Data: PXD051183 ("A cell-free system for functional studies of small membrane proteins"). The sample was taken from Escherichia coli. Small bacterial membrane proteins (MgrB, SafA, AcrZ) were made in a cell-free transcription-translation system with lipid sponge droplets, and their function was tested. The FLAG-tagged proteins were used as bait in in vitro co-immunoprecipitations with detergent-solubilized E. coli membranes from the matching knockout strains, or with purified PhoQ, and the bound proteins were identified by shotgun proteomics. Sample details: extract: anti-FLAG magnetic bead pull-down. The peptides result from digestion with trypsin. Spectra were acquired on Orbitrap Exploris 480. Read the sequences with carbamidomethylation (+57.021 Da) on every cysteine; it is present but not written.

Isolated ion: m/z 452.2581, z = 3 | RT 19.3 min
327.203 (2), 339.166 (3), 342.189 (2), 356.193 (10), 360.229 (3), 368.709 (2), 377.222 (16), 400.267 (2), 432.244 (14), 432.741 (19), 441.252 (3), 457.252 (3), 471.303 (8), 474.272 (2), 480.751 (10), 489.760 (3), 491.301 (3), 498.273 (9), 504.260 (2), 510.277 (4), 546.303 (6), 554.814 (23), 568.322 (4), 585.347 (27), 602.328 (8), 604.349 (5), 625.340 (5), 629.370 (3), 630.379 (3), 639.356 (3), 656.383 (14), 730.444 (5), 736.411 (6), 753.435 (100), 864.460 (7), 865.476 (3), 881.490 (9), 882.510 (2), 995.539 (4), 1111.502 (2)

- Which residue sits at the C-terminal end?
  It is lysine (K).

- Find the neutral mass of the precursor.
  By the relation M = (m/z − 1.00728) × 3, M is 1353.752 Da.

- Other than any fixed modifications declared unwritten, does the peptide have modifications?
  No, none.

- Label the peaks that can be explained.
  400.267 (y3 +RPK), 471.303 (y4 +A), 585.347 (y5 +N), 656.383 (y6 +A), 753.435 (y7 +P), 377.222 (y7^2+), 881.490 (y8 +Q), 441.252 (y8^2+), 995.539 (y9 +N), 498.273 (y9^2+), 554.814 (y10^2+ +L), 604.349 (y11^2+ +V), 360.229 (b3 +FVL), 474.272 (b4 +N), 602.328 (b5 +Q), 568.322 (y5-17), 639.356 (y6-17), 736.411 (y7-17), 368.709 (y7-17^2+), 864.460 (y8-17), 432.741 (y8-17^2+), 489.760 (y9-17^2+), 546.303 (y10-17^2+), 327.203 (VLN internal), 342.189 (NAR internal), 356.193 (LNQ internal), 510.277 (PANAR internal)

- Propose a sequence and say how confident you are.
  FVLNQPANARPK (very high)

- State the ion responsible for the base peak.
  At m/z 753.435: y7, corresponding to the last 7 residues (PANARPK), charge 1+.

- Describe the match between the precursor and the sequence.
  Theoretical m/z 452.2578; mass error +0.6 ppm.

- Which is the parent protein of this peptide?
  PTS system trehalose-specific EIIBC component (treB, P36672), residues 35 to 46.